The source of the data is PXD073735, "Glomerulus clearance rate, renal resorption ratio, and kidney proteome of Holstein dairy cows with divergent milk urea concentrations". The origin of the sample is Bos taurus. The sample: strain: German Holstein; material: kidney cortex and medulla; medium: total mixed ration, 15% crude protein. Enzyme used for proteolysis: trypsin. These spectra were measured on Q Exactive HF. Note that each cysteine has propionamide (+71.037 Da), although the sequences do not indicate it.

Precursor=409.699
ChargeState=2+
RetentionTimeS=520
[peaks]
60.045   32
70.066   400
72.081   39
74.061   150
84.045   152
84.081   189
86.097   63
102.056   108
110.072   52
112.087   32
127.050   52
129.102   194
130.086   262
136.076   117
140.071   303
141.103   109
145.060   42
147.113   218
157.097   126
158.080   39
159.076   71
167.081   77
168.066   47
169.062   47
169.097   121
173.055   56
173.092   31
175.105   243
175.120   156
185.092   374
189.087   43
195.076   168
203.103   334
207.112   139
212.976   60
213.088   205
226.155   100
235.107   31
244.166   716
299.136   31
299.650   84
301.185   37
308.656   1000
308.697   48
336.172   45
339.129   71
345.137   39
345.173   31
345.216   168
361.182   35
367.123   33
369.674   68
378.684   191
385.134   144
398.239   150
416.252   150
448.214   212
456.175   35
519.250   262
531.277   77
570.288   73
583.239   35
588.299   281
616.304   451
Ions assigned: [(147.113, "y1 +K"), (244.166, "y2 +P"), (345.216, "y3 +T"), (416.252, "y4 +A"), (531.277, "y5 +D"), (588.299, "y6 +G"), (345.173, "y7++ +T"), (129.102, "y1-H2O"), (130.086, "y1-NH3"), (226.155, "y2-H2O"), (398.239, "y4-H2O"), (570.288, "y6-H2O"), (336.172, "y7-H2O++"), (213.088, "b2-H2O"), (385.134, "b4-H2O"), (456.175, "b5-H2O"), (102.056, "a1"), (203.103, "a2"), (70.066, "imm. P"), (74.061, "imm. T"), (84.045, "imm. E-H2O"), (84.081, "imm. K-NH3")]
Sequence: ETGDATPK, confident
Chemical formula: C33H55N9O15
Intensity explained: 44%
Backbone bonds with an ion: 7 of 7
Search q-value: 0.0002
From protein: A-kinase anchoring protein 12 (AKAP12, A0A3Q1MSB2)
Location: 210-217